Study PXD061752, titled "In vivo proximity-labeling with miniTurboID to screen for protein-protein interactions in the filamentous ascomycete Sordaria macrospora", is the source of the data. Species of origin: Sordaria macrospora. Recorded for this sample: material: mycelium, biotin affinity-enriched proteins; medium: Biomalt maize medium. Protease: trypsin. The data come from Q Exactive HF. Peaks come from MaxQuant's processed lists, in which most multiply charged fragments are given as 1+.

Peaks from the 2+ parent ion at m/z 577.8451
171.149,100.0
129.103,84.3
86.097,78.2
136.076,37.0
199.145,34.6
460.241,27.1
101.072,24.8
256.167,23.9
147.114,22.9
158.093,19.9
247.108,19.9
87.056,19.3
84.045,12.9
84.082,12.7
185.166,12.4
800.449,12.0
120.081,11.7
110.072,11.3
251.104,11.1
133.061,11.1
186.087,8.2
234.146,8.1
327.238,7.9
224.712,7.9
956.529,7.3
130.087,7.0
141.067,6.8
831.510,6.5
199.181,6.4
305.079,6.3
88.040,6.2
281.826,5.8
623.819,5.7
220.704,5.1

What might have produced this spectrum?
VVGVLVQPESK (confidence 99%)

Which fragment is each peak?
84.045 imm. E-H2O
84.082 imm. K-NH3
86.097 imm. L/I
101.072 imm. Q
129.103 y1-H2O
130.087 y1-NH3
147.114 y1
171.149 a2
199.145 b2
234.146 y2
256.167 b3
460.241 y4
800.449 y7
956.529 y9

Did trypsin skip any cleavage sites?
No.

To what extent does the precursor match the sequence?
By calculation the m/z is 577.8426, which means an error of +4.3 ppm.